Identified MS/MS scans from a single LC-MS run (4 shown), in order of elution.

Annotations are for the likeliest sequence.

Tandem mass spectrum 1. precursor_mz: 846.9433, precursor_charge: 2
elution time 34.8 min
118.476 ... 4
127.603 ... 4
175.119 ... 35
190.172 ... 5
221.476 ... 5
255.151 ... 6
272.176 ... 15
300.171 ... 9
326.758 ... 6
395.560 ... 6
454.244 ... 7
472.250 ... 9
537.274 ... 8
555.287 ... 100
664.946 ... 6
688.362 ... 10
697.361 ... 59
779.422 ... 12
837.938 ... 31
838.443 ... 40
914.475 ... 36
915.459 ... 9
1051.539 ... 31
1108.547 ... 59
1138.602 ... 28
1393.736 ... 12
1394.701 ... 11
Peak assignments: [(175.119, "y1"), (555.287, "y5"), (914.475, "y9"), (1051.539, "y10"), (1108.547, "y11"), (1393.736, "y14"), (697.361, "y14++"), (300.171, "b2"), (472.250, "b4"), (779.422, "b7"), (1138.602, "b11"), (537.274, "y5-H2O"), (688.362, "y14-H2O++"), (454.244, "b4-H2O"), (272.176, "a2"), (837.938, "parent-H2O++"), (838.443, "parent-NH3++")]
Ranked matches:
1. WITALGHSSGKPPADR | probable
Share of listed intensity explained: 89% | From protein: Rho guanine nucleotide exchange factor 26 (ARHGEF26, Q96DR7)

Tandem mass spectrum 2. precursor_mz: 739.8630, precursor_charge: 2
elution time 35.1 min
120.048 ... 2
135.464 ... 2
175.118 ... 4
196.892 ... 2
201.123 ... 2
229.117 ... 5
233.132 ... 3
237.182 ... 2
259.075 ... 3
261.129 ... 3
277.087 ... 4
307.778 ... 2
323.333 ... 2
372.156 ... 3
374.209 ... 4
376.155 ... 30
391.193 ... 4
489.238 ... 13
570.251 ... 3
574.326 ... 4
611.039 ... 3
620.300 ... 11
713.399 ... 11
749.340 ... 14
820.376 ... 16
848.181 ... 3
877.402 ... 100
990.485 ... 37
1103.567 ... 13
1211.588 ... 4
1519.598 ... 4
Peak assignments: [(175.118, "y1"), (391.193, "y3"), (620.300, "y5"), (749.340, "y6"), (820.376, "y7"), (877.402, "y8"), (990.485, "y9"), (1103.567, "y10"), (229.117, "b2"), (376.155, "b3"), (489.238, "b4"), (201.123, "a2"), (233.132, "M(+15.99)L-CO internal"), (259.075, "EM(+15.99)-H2O internal"), (261.129, "M(+15.99)L internal"), (277.087, "EM(+15.99) internal"), (374.209, "M(+15.99)LL internal")]
Ranked matches:
1. VEM(+15.99)LLGAETQSER | confident
Share of listed intensity explained: 85% | From protein: Rho guanine nucleotide exchange factor 26 (ARHGEF26, Q96DR7)

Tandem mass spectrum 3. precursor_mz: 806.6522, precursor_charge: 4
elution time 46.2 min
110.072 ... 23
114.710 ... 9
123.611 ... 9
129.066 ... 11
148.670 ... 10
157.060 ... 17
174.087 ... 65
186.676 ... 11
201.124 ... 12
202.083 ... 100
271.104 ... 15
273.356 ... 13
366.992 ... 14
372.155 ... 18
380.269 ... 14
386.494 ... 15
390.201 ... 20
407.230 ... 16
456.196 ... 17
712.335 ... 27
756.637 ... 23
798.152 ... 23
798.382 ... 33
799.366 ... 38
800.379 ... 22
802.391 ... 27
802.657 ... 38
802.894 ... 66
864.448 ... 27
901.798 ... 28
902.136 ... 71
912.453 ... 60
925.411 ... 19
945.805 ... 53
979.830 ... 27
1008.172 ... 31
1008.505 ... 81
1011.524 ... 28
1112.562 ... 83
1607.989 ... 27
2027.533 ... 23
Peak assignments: [(390.201, "y3"), (712.335, "y6"), (799.366, "y7"), (912.453, "y8"), (1011.524, "y9"), (1112.562, "y10"), (901.798, "y24+++"), (1008.172, "y27+++"), (202.083, "b2"), (271.104, "b3-H2O"), (372.155, "b4-H2O"), (174.087, "a2"), (802.391, "parent-NH3++++"), (201.124, "TV internal"), (110.072, "imm H"), (902.136, "y24+++ 13C"), (1008.505, "y27+++ 13C")]
Ranked matches:
1. NSSTMLYSRQSSASHLFTLTVLSNHANEK | probable
Share of listed intensity explained: 58% | From protein: Rho guanine nucleotide exchange factor 26 (ARHGEF26, Q96DR7)

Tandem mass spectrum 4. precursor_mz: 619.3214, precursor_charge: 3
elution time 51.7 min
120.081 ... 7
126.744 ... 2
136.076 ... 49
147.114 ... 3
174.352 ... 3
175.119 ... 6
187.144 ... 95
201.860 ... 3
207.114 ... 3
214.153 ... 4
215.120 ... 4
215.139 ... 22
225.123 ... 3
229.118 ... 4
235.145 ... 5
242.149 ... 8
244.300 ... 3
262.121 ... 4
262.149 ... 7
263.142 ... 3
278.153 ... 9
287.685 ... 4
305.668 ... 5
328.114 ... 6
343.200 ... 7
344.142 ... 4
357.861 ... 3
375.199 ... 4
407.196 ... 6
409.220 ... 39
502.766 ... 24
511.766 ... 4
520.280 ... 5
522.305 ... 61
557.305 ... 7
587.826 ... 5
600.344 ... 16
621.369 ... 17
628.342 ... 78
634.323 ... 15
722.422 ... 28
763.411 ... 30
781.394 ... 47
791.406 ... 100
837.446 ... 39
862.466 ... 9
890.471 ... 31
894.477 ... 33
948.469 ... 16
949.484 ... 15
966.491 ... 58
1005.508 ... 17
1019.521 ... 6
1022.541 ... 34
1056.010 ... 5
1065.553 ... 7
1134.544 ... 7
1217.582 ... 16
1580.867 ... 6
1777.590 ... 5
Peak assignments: [(175.119, "y1"), (262.149, "y2"), (409.220, "y3"), (522.305, "y4"), (621.369, "y5"), (722.422, "y6"), (837.446, "y7"), (966.491, "y8"), (1065.553, "y9"), (557.305, "b5"), (628.342, "b6"), (791.406, "b7"), (890.471, "b8"), (1019.521, "b9"), (1134.544, "b10"), (948.469, "y8-H2O"), (305.668, "b6-H2O++"), (1217.582, "b11-H2O"), (600.344, "a6"), (763.411, "a7"), (187.144, "LT-CO internal"), (215.139, "LT internal"), (229.118, "VE internal"), (120.081, "imm F"), (136.076, "imm Y")]
Ranked matches:
1. RGELTAYVEDTVLFSR | probable
Share of listed intensity explained: 70% | From protein: Rho guanine nucleotide exchange factor 26 (ARHGEF26, Q96DR7)

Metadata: The sample analysed here came from Homo sapiens. Protease: trypsin. Precursors were fragmented using HCD.